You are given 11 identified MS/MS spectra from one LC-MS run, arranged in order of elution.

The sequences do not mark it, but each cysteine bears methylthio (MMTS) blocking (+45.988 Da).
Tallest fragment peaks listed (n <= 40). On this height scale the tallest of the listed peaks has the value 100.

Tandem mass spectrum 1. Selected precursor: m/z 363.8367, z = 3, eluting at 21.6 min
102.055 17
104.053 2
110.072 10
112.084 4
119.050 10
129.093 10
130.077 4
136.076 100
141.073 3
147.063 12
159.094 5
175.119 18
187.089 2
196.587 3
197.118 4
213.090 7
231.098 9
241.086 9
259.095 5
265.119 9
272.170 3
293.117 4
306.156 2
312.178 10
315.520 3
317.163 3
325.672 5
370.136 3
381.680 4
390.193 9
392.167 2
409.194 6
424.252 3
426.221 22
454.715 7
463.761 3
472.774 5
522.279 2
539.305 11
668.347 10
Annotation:
ion	m/z
y1	175.12
y2	312.18
y3	426.22
y4	539.31
y5	668.35
y3-NH3	409.19
y4-NH3	522.28
y5-H2O^2	325.67
y6-H2O^2	390.19
y7-H2O^2	454.72
a2	265.12
immonium E	102.06
immonium H	110.07
immonium Y	136.08
Hits:
  YEEEINHR 99%
Elemental formula: C46H68N14O17; Monoisotopic mass: 1088.4887 Da; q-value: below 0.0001

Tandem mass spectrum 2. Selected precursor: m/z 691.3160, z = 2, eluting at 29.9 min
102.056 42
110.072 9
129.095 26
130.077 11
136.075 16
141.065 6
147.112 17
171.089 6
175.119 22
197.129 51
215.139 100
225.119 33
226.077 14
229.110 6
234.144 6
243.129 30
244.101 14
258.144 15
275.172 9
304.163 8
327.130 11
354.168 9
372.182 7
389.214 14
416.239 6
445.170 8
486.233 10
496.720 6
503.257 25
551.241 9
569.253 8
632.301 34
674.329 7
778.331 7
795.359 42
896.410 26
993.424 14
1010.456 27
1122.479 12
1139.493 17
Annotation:
ion	m/z
y1	147.11
y2	275.17
y3	389.21
y4	503.26
y5	632.30
y6	795.36
y7	896.41
y8	1010.46
y9	1139.49
b3	372.18
b8	993.42
y2-NH3	258.14
y4-NH3	486.23
y6-NH3	778.33
y8-H2O^2	496.72
y9-NH3	1122.48
b2-H2O	225.12
b3-H2O	354.17
b5-H2O	569.25
a1	102.06
a2	215.14
immonium Y	136.08
Hits:
  ELENTYENNQK 99%
Elemental formula: C57H88N16O24; Monoisotopic mass: 1380.6157 Da; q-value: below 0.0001

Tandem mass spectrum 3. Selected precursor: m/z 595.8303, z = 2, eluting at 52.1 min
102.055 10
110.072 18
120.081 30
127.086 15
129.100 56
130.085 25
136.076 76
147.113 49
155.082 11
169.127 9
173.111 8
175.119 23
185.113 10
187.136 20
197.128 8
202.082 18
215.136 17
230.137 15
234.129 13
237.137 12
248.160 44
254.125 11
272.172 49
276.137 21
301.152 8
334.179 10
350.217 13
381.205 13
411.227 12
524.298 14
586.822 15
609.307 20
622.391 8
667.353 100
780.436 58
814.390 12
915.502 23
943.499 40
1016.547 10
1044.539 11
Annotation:
ion	m/z
y1	147.11
y2	248.16
y3	411.23
b6	667.35
b6^2	334.18
b7	780.44
b8	943.50
b9	1044.54
y1-NH3	130.09
b2-NH3	254.13
a8	915.50
a9	1016.55
parent-H2O^2	586.82
immonium Y	136.08
Hits:
  NRAPLDLYTK 90%
Elemental formula: C53H87N15O16; Monoisotopic mass: 1189.6455 Da; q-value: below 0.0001

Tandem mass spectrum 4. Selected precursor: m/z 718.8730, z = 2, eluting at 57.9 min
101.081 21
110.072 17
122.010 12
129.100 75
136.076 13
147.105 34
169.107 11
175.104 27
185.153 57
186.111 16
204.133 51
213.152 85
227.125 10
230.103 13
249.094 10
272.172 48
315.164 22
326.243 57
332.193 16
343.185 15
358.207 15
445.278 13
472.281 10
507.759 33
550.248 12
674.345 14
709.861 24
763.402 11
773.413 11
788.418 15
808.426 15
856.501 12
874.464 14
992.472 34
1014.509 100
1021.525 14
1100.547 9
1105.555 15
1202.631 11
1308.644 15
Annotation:
ion	m/z
y2	204.13
y3	332.19
y4	445.28
y6	674.35
y7	773.41
y8	874.46
y9	1021.53
y12	1308.64
b7	763.40
b9	992.47
b10	1105.56
y3-NH3	315.16
parent-H2O^2	709.86
Hits:
  KGTEFTVNDLQGK 99%
Elemental formula: C62H101N17O22; Monoisotopic mass: 1435.7307 Da; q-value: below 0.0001

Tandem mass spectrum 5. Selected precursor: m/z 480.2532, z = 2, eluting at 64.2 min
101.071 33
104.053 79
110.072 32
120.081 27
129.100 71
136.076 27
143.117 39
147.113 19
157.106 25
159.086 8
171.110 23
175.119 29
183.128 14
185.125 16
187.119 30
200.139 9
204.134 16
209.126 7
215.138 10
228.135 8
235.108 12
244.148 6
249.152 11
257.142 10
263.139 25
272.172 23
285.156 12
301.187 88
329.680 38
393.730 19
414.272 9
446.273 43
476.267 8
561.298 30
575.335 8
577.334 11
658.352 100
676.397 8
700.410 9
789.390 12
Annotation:
ion	m/z
y1	175.12
y4	446.27
y5	561.30
y6	658.35
y6^2	329.68
y7	789.39
b2	171.11
a2	143.12
immonium M	104.05
Hits:
  GLMPDGTIR 99%
Elemental formula: C40H70N12O13S; Monoisotopic mass: 958.4906 Da; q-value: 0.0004

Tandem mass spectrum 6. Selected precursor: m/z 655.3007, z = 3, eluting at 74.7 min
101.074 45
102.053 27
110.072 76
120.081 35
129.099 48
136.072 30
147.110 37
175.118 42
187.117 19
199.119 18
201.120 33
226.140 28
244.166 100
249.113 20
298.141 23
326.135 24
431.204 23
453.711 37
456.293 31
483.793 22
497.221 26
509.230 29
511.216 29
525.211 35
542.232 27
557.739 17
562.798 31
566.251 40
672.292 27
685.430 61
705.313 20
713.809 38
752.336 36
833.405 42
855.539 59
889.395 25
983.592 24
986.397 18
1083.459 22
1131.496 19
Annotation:
ion	m/z
y2	244.17
y7	833.41
b4	525.21
b6	752.34
b7	889.40
b8^2	509.23
b9	1131.50
b9^2	566.25
b11^2	672.29
b9-NH3^2	557.74
b12-H2O^2	713.81
immonium H	110.07
immonium F	120.08
Hits:
  [Gln->pyro-Glu]-QFEHLNHQNPDTFEPK 99%
Elemental formula: C88H122N24O28; Monoisotopic mass: 1962.8860 Da; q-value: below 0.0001

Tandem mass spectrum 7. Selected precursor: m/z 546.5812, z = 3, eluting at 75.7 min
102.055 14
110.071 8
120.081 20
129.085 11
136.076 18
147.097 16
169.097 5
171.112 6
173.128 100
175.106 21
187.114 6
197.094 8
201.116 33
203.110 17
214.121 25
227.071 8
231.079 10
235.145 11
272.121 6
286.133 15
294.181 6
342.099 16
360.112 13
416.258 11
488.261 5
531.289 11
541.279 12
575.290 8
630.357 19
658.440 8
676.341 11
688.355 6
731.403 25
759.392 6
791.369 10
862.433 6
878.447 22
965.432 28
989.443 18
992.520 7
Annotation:
ion	m/z
y2	294.18
y4	488.26
y5	575.29
y6	676.34
y7	791.37
y9	965.43
a2	173.13
immonium E	102.06
immonium H	110.07
immonium F	120.08
Hits:
  SLEDDLSSDTSGHFK 90%
Elemental formula: C68H104N18O29; Monoisotopic mass: 1636.7217 Da; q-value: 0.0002

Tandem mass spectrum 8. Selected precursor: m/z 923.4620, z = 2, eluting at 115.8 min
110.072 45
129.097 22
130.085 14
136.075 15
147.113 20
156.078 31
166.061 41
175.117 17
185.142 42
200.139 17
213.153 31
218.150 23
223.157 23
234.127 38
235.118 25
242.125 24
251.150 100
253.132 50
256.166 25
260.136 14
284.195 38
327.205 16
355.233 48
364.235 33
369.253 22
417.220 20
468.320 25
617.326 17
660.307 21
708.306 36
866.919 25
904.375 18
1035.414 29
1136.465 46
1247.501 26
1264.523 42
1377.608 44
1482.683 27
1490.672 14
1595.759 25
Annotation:
ion	m/z
y1	147.11
y2	218.15
y6	617.33
y14	1482.68
y16^2	866.92
b2	251.15
b3	364.24
y1-NH3	130.09
y2-H2O	200.14
a2	223.16
immonium H	110.07
Hits:
  IHLGQMDSFSLGNLDAK 90%
Elemental formula: C80H128N22O26S; Monoisotopic mass: 1844.9091 Da; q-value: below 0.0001
Probable second peptide in the scan: VIAALLQTMEDQDNQR/2 at m/z 922.96, with y1 175.12, b3 284.20, b4 355.23, y3 417.22, b5 468.32, y5 660.31, y7 904.38, y8 1035.41, y9 1136.47, y10 1264.52, y11 1377.61

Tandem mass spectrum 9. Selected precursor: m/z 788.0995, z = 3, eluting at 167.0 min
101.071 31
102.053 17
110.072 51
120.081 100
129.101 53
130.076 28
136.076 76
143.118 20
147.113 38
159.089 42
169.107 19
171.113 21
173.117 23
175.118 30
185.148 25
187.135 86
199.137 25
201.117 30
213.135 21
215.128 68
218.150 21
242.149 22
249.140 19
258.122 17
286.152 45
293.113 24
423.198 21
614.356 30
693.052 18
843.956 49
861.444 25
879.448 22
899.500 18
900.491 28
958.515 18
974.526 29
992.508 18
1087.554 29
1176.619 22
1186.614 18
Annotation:
ion	m/z
y1	147.11
y2	218.15
y6	614.36
y9	958.52
y10	1087.55
y11	1186.61
y19^3	693.05
b4	423.20
b8	879.45
y1-H2O	129.10
b8-H2O	861.44
b9-H2O	974.53
immonium H	110.07
Hits:
  ADVHLLETILAVEESKPDALAK 90%
Elemental formula: C105H176N26O35; Monoisotopic mass: 2361.2791 Da; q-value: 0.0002

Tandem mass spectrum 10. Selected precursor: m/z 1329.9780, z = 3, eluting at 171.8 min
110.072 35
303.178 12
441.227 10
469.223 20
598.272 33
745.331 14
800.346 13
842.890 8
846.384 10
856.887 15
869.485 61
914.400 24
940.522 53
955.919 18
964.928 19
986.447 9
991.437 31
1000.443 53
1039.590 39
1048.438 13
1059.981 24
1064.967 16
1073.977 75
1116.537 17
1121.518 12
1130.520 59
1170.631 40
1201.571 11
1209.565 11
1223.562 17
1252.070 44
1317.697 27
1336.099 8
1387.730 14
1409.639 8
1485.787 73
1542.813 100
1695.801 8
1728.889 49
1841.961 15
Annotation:
ion	m/z
y3	303.18
y8	869.49
y9	940.52
y10	1039.59
y11	1170.63
y12	1317.70
y14	1485.79
y15	1542.81
y16	1728.89
y17	1841.96
b4	469.22
b6	745.33
b7	846.38
b9	1048.44
b14^2	800.35
b15^2	856.89
b16^2	914.40
b17^2	964.93
b18^2	1000.44
b19^2	1073.98
b20^2	1130.52
b21^2	1223.56
b22^2	1252.07
b25^2	1409.64
b17-H2O^2	955.92
b18-H2O^2	991.44
b19-H2O^2	1064.97
b20-H2O^2	1121.52
a4	441.23
immonium H	110.07
Hits:
  SLMHEFTSDQQTHGIDTAFLWGPAFMVAPVLQEGAR 99%
Elemental formula: C179H267N47O53S2; Monoisotopic mass: 3986.9084 Da; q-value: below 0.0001

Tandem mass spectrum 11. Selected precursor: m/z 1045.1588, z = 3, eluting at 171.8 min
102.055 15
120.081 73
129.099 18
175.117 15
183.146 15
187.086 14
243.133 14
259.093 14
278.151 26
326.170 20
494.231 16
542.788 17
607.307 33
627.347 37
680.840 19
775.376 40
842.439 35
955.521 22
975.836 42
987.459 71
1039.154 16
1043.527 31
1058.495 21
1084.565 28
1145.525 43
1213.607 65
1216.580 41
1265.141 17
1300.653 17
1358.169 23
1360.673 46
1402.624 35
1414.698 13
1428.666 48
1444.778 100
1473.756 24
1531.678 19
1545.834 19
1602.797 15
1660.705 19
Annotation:
ion	m/z
y2	278.15
y6	775.38
y8	987.46
y8^2	494.23
y9	1058.50
y10	1145.53
y11	1216.58
y13	1402.62
y14	1531.68
y15	1660.71
b5	627.35
b7	842.44
b8	955.52
b9	1084.57
b9^2	542.79
b10	1213.61
b10^2	607.31
b11	1360.67
b11^2	680.84
b12	1473.76
b13	1602.80
b25^2	1428.67
parent-H2O^3	1039.15
internal LE	243.13
internal EE	259.09
immonium E	102.06
immonium F	120.08
Hits:
  REDLISQLEEFIEEGEASAPDERPDMK 99%
Elemental formula: C132H209N35O51S; Monoisotopic mass: 3132.4557 Da; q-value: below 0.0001

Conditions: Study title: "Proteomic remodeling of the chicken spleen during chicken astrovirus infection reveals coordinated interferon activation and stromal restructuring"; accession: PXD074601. The sample under study is from Gallus gallus. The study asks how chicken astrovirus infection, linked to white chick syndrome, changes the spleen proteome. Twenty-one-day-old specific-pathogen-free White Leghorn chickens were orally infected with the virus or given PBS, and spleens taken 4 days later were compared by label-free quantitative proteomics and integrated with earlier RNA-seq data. Conditions of this sample: strain: specific-pathogen-free White Leghorn; material: spleen; time: 4 days post-infection. enzyme=trypsin. The mass spectrometer used for acquisition was Q Exactive.